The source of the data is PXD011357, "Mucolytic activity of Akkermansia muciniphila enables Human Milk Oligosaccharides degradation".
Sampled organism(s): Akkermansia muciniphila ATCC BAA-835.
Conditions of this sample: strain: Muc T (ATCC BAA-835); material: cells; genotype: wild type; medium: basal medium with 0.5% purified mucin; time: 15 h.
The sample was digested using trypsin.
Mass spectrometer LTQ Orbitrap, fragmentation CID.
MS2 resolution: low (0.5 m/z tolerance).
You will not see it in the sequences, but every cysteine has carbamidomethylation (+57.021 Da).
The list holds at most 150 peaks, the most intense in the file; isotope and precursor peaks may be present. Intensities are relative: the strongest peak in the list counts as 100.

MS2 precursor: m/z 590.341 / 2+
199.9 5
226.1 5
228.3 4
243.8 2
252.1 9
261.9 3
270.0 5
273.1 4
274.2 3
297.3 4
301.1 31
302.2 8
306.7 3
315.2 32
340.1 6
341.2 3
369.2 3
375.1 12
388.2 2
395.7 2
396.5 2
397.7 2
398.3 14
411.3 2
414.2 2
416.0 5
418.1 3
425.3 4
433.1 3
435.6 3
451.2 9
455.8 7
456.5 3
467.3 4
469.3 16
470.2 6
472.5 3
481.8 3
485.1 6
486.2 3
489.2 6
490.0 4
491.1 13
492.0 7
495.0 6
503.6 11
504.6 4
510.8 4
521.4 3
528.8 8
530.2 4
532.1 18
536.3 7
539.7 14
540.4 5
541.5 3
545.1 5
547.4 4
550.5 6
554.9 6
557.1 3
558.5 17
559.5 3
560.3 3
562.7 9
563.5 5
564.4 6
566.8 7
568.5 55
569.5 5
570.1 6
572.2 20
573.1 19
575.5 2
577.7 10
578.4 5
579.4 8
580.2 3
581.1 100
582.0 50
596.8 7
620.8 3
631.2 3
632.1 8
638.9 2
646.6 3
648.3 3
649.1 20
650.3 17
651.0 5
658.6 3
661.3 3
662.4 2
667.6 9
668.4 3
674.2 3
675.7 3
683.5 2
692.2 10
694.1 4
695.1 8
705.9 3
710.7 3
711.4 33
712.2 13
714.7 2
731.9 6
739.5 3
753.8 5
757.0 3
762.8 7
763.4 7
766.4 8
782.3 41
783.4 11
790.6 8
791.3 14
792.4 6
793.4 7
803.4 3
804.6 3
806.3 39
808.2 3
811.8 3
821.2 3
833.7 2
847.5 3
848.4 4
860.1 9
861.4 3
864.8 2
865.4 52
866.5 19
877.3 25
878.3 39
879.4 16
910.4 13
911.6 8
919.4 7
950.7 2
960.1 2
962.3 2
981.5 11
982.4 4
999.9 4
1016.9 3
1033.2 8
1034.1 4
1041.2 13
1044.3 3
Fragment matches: y3 315.2, y4 414.2, y7 711.4, y8 782.3, y9 910.4, y10 981.5, b3 270.0, b4 398.3, b5 469.3, b8 766.4, b9 865.4, y5-H2O 467.3, b3-H2O 252.1, b5-H2O 451.2, b9-NH3 848.4, precursor-H2O++ 581.1, b5 13C 470.2, y7 13C 712.2, y8 13C 783.4, b9 13C 866.5, y9 13C 911.6, y10 13C 982.4
Shortlist:
1. TPAKAPEAVPAK - 0.99
Modified residues: none
Calculated monoisotopic mass: 1178.6659 Da
Cleavages seen: 6 of 11
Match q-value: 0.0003
Protein's organism: Akkermansia muciniphila
Neutral mass: 1178.667 Da